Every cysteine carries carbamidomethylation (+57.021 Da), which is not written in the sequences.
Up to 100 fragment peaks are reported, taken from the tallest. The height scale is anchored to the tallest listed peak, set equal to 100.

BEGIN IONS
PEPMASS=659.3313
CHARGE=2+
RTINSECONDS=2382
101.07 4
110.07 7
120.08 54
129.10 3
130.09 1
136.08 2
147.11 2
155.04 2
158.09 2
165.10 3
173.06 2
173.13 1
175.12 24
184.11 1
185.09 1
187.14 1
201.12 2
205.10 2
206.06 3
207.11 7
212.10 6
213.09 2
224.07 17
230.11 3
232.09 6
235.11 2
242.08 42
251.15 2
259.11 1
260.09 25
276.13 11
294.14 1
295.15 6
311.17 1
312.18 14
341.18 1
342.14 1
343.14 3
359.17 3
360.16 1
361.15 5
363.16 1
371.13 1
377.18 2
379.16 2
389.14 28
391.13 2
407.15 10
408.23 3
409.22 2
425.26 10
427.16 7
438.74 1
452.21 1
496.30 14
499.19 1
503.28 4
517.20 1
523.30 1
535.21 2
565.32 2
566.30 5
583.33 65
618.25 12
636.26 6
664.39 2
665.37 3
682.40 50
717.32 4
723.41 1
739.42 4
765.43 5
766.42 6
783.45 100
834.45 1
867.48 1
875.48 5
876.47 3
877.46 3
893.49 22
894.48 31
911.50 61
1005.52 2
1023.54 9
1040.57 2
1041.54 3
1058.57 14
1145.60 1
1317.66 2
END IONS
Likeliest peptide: [+27.9949]-GSSFQTVSALHR
Confidence: highly likely
PTMs: formylation on the N-terminus | Formula: C56H88N18O19 | Mass error: +0.6 ppm | Bonds covered: 10 of 11 | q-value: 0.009 | Residues whose order the peaks leave open: G1-S2
Fragment matches: 175.12 is y1 +R, 312.18 is y2 +H, 425.26 is y3 +L, 496.30 is y4 +A, 583.33 is y5 +S, 682.40 is y6 +V, 783.45 is y7 +T, 911.50 is y8 +Q, 1058.57 is y9 +F, 1145.60 is y10 +S, 173.06 is b2 +[+27.9949]-GS, 260.09 is b3 +S, 407.15 is b4 +F, 535.21 is b5 +Q, 636.26 is b6 +T, 158.09 is y1-NH3, 295.15 is y2-NH3, 408.23 is y3-NH3, 565.32 is y5-H2O, 566.30 is y5-NH3, 664.39 is y6-H2O, 665.37 is y6-NH3, 765.43 is y7-H2O, 766.42 is y7-NH3, 893.49 is y8-H2O, 894.48 is y8-NH3, 1040.57 is y9-H2O, 1041.54 is y9-NH3, 155.04 is b2-H2O, 242.08 is b3-H2O, 389.14 is b4-H2O, 517.20 is b5-H2O, 618.25 is b6-H2O, 717.32 is b7-H2O, 232.09 is a3, 379.16 is a4, 1317.66 is precursor, 173.13 is int. TV-CO, 201.12 is int. TV, 207.11 is int. SF-CO, 212.10 is int. QT-H2O, 230.11 is int. QT, 235.11 is int. SF, 251.15 is int. LH, 276.13 is int. FQ, 359.17 is int. FQT-H2O, 363.16 is int. SFQ, 377.18 is int. FQT, 409.22 is int. SALH, 101.07 is imm. Q, 110.07 is imm. H, 120.08 is imm. F

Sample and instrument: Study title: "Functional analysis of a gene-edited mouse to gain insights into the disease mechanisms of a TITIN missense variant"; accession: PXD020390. The sample comes from Mus musculus. Recorded for this sample: material: heart. Proteins were subjected to digestion with trypsin. Analysis was carried out on Q Exactive.